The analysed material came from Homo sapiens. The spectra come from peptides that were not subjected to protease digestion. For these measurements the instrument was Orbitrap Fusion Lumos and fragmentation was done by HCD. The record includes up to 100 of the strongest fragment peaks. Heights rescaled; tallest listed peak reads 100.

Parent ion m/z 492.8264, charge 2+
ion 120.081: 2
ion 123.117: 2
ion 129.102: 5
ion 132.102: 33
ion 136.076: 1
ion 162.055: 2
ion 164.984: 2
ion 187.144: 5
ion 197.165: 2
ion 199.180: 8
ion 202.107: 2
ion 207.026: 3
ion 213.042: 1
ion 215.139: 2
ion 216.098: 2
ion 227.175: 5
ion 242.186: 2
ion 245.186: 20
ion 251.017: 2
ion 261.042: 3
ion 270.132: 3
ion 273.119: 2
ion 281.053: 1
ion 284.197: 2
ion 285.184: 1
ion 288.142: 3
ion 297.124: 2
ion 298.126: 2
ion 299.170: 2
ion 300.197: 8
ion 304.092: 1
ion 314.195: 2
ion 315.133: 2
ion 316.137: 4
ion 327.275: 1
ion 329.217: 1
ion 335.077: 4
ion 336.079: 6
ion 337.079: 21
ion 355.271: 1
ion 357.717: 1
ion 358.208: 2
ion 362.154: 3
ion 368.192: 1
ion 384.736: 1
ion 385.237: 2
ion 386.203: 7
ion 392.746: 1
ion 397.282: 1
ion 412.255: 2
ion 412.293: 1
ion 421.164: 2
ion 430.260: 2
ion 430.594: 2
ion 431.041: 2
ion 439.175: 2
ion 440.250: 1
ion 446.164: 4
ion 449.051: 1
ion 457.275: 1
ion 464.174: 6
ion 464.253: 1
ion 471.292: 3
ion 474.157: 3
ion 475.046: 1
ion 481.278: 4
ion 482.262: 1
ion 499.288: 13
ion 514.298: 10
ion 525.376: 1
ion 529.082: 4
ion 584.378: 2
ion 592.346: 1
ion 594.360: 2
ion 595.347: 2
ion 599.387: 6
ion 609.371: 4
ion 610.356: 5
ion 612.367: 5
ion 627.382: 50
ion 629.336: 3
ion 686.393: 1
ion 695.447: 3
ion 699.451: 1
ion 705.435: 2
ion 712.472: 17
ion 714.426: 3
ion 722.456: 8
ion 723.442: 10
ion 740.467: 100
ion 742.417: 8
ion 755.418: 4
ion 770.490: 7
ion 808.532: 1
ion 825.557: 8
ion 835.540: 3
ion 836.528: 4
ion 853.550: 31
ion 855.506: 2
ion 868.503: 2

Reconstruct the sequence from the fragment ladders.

The precursor has m/z 492.8264 and charge 2+, which gives a neutral mass of 983.638 Da.

Starting from a proton (1.007), the b series reads from the N-terminus:
b2 242.186: +241.179 = tentatively K + L/I, order unknown
b3 329.217: +87.031 = S
b4 457.275: +128.058 = Q
b5 514.298: +57.023 = G
b6 627.382: +113.084 = L/I
b7 740.467: +113.085 = L/I
b8 853.550: +113.083 = L/I
Last b ion to MH+ minus water: 113.08 = L/I

The steps fix <gap 241.179>SQGLLLL, where a mass stands for residues that they leave open. I and L are not distinguished.

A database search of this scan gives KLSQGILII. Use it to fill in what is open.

241.179 Da is KL, whose residues add up to 241.179.
The whole peptide comes to 983.638 Da, against 983.638 measured.

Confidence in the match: 0.99
Peak assignments: 132.102: y1 | 245.186: y2 | 242.186: b2 | 329.217: b3 | 457.275: b4 | 514.298: b5 | 627.382: b6 | 314.195: b6^2 | 740.467: b7 | 853.550: b8 | 227.175: y2-H2O | 440.250: b4-NH3 | 609.371: b6-H2O | 610.356: b6-NH3 | 722.456: b7-H2O | 723.442: b7-NH3 | 835.540: b8-H2O | 836.528: b8-NH3 | 599.387: a6 | 712.472: a7 | 825.557: a8 | 216.098: internal SQ | 273.119: internal SQG | 284.197: internal GIL | 299.170: internal QGI | 386.203: internal LSQG | 397.282: internal GILI | 412.255: internal QGIL